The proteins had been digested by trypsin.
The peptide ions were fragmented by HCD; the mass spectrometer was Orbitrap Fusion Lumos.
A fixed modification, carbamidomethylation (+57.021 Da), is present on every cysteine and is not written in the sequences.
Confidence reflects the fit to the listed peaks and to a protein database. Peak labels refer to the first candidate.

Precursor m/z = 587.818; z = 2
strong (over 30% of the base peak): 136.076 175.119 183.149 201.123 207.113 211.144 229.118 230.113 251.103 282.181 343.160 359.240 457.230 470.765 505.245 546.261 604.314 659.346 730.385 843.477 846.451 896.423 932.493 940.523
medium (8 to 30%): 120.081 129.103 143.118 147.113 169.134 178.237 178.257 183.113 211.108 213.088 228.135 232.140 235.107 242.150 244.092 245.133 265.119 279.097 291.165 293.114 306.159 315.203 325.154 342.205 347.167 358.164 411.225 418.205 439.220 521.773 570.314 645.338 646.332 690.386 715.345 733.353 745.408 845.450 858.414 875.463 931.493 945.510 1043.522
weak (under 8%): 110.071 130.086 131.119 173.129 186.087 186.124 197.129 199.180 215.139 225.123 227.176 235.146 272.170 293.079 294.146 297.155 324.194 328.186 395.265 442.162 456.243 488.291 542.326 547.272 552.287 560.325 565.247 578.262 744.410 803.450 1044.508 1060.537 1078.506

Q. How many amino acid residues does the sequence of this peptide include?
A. It has 11 residues.

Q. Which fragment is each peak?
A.
y7: 730.385
immonium Y: 136.076
y9++: 470.765
y9: 940.523
y6: 659.346
int PLA: 282.181
a2: 207.113
y1: 175.119
y8: 843.477
y5: 546.261
y2: 232.140
y4: 418.205
int ADG: 244.092
y3: 347.167
b2: 235.107
y5-NH3++: 265.119
int PLAI: 395.265

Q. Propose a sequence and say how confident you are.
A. AYPLAIQADGR (fairly confident)
Another precursor seems to contribute: DGQGQFDLPAK, 2+, precursor 588.29. Ions: y1 147.113, y3 315.203, y6 690.386, y8 875.463, y10 1060.537